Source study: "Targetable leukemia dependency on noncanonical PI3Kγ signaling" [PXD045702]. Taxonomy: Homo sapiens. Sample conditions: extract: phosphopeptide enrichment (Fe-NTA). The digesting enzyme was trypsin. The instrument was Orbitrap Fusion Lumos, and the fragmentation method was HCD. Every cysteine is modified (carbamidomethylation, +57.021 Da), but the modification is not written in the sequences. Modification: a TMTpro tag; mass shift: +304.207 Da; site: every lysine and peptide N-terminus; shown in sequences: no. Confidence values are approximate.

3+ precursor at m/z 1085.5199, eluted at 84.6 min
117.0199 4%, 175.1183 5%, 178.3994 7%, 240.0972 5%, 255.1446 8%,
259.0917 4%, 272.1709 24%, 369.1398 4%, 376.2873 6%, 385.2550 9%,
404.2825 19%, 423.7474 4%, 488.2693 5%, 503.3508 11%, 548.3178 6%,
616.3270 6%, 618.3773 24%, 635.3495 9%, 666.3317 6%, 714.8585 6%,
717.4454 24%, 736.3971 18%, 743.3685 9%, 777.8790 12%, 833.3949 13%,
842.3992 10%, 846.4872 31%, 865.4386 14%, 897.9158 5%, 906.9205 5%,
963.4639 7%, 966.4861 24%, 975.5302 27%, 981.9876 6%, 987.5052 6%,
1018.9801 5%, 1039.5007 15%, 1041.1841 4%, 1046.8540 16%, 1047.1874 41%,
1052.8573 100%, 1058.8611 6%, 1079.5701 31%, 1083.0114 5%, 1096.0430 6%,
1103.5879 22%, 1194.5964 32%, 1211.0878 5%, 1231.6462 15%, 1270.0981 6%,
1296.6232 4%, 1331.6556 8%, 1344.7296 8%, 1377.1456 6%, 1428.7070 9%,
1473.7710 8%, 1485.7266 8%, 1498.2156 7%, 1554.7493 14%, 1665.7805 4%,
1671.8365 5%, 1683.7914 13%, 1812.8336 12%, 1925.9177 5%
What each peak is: 175.12 -> y1+; 255.14 -> y2-NH3+; 259.09 -> internal EE; 272.17 -> y2+; 376.29 -> a1+; 385.26 -> y3+; 404.28 -> b1+; 503.35 -> b2+; 548.32 -> y4+; 618.38 -> b3+; 635.35 -> y5+; 666.33 -> y11++; 714.86 -> y12++; 717.45 -> b4+; 736.40 -> y6+; 743.37 -> y13++; 777.88 -> y14-H3PO4++; 842.40 -> y15-H3PO4++; 846.49 -> b5+; 865.44 -> y7+; 906.92 -> y16-H3PO4++; 963.46 -> y17-H3PO4++; 966.49 -> y8+; 975.53 -> b6+; 981.99 -> b15-H3PO4++; 1039.50 -> b16-H3PO4++; 1052.86 -> prec-H3PO4+++; 1079.57 -> y9+; 1096.04 -> b17-H3PO4++; 1103.59 -> b7+; 1194.60 -> y10+; 1211.09 -> b19-H3PO4++; 1231.65 -> b8+; 1270.10 -> y22-H3PO4++; 1331.66 -> y11+; 1344.73 -> b9+; 1377.15 -> y24-H3PO4++; 1428.71 -> y12+; 1473.77 -> b10+; 1485.73 -> y13+; 1554.75 -> y14-H3PO4+; 1671.84 -> b12-H3PO4+; 1683.79 -> y15-H3PO4+; 1812.83 -> y16-H3PO4+; 1925.92 -> y17-H3PO4+
Proposed peptides: {"VVDVEEQQLEES(ph)GPHDLTETSYLPR": "99%"}
Elemental formula: C131[13C]7H218N33[15N]2O53P; Calculated monoisotopic mass: 3253.5352 Da; Error: +0.8 ppm; Intensity explained: 81%; Bonds covered: 23 of 24; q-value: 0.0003; Species: Homo sapiens